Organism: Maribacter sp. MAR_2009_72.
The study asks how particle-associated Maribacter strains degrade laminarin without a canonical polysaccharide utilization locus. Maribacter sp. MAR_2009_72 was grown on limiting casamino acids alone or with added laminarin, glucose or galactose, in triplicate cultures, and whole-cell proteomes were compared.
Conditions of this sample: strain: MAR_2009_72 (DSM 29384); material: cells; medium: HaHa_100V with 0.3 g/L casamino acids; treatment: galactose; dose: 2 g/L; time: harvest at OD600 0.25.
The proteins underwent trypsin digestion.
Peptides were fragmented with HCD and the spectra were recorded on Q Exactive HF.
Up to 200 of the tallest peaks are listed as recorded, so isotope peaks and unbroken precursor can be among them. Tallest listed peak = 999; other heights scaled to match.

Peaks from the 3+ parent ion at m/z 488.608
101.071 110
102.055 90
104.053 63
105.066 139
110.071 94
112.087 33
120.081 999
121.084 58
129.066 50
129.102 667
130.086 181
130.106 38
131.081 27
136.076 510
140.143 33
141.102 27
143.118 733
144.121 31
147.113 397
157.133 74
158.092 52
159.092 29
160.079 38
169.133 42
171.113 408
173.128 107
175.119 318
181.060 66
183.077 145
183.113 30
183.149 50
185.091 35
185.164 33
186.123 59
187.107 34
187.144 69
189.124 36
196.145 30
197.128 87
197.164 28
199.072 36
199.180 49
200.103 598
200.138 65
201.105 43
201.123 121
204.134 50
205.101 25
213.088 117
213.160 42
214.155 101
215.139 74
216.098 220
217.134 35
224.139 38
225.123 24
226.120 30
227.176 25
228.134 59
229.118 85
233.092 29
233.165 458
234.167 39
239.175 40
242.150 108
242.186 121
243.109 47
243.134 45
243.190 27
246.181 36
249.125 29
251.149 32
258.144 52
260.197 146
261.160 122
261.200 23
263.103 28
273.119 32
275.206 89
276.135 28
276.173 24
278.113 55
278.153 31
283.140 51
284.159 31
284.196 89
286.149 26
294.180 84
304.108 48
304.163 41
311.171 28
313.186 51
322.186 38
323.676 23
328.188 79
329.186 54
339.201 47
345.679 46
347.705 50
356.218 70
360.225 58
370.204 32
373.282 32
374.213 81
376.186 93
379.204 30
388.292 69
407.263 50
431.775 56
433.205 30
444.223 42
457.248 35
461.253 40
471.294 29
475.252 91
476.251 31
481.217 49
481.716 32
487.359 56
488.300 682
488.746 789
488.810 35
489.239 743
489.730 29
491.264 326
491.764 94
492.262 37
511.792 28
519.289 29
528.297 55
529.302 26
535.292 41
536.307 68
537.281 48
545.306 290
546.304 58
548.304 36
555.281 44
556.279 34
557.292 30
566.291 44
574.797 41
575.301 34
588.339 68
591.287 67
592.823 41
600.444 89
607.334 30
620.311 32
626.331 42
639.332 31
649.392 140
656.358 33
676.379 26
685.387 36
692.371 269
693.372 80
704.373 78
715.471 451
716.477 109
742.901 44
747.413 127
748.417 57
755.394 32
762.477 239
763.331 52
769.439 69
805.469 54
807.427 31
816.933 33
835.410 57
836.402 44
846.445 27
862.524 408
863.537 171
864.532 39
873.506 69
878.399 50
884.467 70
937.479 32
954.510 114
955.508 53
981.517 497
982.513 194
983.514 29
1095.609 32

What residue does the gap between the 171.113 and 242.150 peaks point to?
Difference 71.037, in line with alanine (A) (residue mass 71.037).

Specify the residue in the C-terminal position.
K (lysine).

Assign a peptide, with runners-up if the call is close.
AVAQIPDLQHLMK
Match probability: 95%

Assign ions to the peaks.
- 147.113: y1
- 278.153: y2
- 528.297: y4
- 656.358: y5
- 769.439: y6
- 884.467: y7
- 981.517: y8
- 491.264: y8++
- 171.113: b2
- 242.150: b3
- 370.204: b4
- 129.102: y1-H2O
- 130.086: y1-NH3
- 374.213: y3-NH3
- 639.332: y5-NH3
- 224.139: b3-H2O
- 143.118: a2
- 214.155: a3
- 313.186: int. AQI
- 339.201: int. QIP
- 591.287: int. PDLQH
- 704.373: int. PDLQHL
- 101.071: immonium Q
- 104.053: immonium M
- 110.071: immonium H
- 130.106: y1-H2O iso1
- 144.121: a2 iso1
- 491.764: y8++ iso1
- 492.262: y8++ iso2
- 529.302: y4 iso1
- 982.513: y8 iso1
- 983.514: y8 iso2

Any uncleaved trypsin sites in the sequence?
None present.

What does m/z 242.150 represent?
m/z 242.150 corresponds to b3, i.e. the first 3 residues (AVA), charge 1+.

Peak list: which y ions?
y1, y2, y4, y5, y6, y7 and y8.

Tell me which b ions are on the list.
b2, b3 and b4.